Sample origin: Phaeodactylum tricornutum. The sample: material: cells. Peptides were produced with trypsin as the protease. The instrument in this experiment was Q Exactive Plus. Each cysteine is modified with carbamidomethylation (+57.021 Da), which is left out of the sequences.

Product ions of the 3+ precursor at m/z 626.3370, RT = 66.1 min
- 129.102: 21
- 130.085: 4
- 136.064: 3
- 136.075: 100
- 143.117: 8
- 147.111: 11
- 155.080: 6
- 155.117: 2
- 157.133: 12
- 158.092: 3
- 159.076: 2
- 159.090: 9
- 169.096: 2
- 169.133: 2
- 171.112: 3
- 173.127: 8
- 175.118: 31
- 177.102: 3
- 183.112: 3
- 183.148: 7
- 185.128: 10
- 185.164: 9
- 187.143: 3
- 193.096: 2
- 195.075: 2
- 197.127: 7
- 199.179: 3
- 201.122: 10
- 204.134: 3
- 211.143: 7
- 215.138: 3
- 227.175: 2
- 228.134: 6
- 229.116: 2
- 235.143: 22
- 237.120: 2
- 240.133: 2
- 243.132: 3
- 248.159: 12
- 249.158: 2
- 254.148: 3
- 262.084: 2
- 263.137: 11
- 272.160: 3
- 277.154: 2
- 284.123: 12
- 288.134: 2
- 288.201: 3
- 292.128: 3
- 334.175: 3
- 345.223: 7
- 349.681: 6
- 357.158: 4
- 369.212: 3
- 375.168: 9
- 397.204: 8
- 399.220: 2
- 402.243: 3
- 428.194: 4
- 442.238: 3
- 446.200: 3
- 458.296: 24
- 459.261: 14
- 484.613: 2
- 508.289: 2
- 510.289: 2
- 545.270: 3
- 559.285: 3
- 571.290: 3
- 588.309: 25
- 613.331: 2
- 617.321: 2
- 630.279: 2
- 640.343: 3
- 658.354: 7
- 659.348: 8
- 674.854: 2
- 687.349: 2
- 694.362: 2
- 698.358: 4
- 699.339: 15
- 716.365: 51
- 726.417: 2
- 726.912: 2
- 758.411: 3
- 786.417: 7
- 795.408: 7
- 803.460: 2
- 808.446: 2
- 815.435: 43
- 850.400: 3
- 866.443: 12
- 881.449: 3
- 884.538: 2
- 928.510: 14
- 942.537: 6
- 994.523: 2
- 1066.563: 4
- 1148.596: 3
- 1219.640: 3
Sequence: [Carbamyl]-ISMLAVAGYLVQENGIR, 30%
Precursor neutral mass: 1875.989 Da
What each peak is:
* 175.12 = y1
* 288.20 = y2
* 345.22 = y3
* 459.26 = y4
* 588.31 = y5
* 716.37 = y6
* 815.44 = y7
* 928.51 = y8
* 1148.60 = y10
* 1219.64 = y11
* 375.17 = b3
* 559.29 = b5
* 658.35 = b6
* 786.42 = b8
* 158.09 = y1-NH3
* 442.24 = y4-NH3
* 571.29 = y5-NH3
* 698.36 = y6-H2O
* 699.34 = y6-NH3
* 349.68 = y6-H2O^2+
* 399.22 = y7-H2O^2+
* 357.16 = b3-H2O
* 640.34 = b6-H2O
* 129.10 = a1
* 143.12 = int(AV-CO)
* 157.13 = int(LA-CO)
* 171.11 = int(AV)
* 185.13 = int(LA)
* 228.13 = int(VQ)
* 249.16 = int(YL-CO)
* 277.15 = int(YL)
* 292.13 = int(AGY)
* 334.18 = int(GYL)
* 136.08 = imm. Y